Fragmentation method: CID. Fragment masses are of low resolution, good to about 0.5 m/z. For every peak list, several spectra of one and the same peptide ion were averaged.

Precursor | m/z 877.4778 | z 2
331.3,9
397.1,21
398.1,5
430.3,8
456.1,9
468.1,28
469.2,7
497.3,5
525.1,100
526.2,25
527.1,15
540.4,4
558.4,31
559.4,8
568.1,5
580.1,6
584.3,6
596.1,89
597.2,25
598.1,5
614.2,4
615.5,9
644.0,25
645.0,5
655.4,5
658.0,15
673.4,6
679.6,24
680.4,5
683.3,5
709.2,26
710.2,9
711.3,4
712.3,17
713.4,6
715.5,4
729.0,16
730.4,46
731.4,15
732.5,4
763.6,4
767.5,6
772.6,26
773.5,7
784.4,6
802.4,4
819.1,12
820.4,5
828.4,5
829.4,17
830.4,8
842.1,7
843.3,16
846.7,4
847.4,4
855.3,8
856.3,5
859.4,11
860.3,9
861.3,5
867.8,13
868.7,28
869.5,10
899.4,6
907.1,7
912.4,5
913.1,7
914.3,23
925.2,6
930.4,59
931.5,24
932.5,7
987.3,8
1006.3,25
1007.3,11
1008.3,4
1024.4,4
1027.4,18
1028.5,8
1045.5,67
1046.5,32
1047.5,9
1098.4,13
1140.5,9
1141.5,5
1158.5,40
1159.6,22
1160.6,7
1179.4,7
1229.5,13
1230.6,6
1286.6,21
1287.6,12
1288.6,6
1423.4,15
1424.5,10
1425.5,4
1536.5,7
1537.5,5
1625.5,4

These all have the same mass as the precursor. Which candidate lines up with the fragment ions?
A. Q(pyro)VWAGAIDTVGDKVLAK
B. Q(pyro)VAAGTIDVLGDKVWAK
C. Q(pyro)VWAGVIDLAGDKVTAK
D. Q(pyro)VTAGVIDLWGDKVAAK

Choice A (Q(pyro)VWAGAIDTVGDKVLAK). Matched b and y ions by option: 26 for A, 3 for B, 10 for C and 5 for D.

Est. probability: 99%
Peak annotations: b5 (525.1), b6 (596.1), y10 (1045.5), y9 (930.4), y7 (730.4), y11 (1158.5), y10 iso1 (1046.5), y5 (558.4), b4 (468.1), b7 (709.2), y15^2+ (772.6), b5 iso1 (526.2), b6 iso1 (597.2), y13^2+ (644.0), b10-18 (1006.3), y9 iso1 (931.5), y14^2+ (679.6), y11 iso1 (1159.6), b3 (397.1), y13 (1286.6), y10-18 (1027.4), y8 (829.4), y7-18 or b14^2+ (712.3), y7 iso1 (731.4), y12 (1229.5), y13 iso1 (1287.6), b10-18 iso1 (1007.3), b7 iso1 (710.2), y12^2+ (615.5), y11-18 (1140.5), y3 (331.3), y5 iso1 (559.4), y4 (430.3), y8 iso1 (830.4), b4 iso1 (469.2), b12-17 (1179.4), b9 (925.2), y12 iso1 (1230.6), y6 (673.4), a6 (568.1), b3 iso1 (398.1), y9-18 (912.4), b10 (1024.4)